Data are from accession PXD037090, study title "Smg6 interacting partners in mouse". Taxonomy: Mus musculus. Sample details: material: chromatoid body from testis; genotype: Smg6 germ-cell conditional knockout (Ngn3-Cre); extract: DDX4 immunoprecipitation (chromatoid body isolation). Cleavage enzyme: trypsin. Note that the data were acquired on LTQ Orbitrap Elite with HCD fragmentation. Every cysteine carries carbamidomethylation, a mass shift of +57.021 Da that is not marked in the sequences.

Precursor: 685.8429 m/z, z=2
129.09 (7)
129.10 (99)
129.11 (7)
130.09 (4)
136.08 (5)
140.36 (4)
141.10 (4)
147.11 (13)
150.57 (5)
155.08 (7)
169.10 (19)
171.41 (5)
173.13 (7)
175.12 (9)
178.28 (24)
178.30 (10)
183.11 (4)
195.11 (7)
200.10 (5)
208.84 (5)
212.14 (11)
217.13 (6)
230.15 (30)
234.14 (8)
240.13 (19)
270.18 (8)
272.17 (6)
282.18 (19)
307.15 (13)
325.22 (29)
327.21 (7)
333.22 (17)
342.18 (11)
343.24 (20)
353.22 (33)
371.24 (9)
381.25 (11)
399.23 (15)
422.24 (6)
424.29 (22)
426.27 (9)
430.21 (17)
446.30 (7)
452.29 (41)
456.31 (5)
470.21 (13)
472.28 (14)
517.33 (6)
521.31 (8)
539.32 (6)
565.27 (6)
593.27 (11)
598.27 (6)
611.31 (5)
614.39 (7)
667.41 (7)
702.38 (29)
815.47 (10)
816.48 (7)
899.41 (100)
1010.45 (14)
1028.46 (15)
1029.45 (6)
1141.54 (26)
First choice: TKLEPGFQYCK
Chance of being right: 99%
Theoretical neutral mass: 1369.6700 Da; Mass error: +0.9 ppm; Protein: Tetratricopeptide repeat protein 21B (Ttc21b, Q0HA38); Position in protein: 1018-1028; Species: Mus musculus; Measured neutral mass: 1369.671 Da; Order taken from the database: T1-K2, P5-F7
Labelled peaks: 147.11 y1, 307.15 y2, 470.21 y3, 598.27 y4, 899.41 y7, 1028.46 y8, 1141.54 y9, 230.15 b2, 343.24 b3, 472.28 b4, 129.10 y1-H2O, 130.09 y1-NH3, 1010.45 y8-H2O, 212.14 b2-H2O, 325.22 b3-H2O, 430.21 PGFQ internal, 136.08 imm Y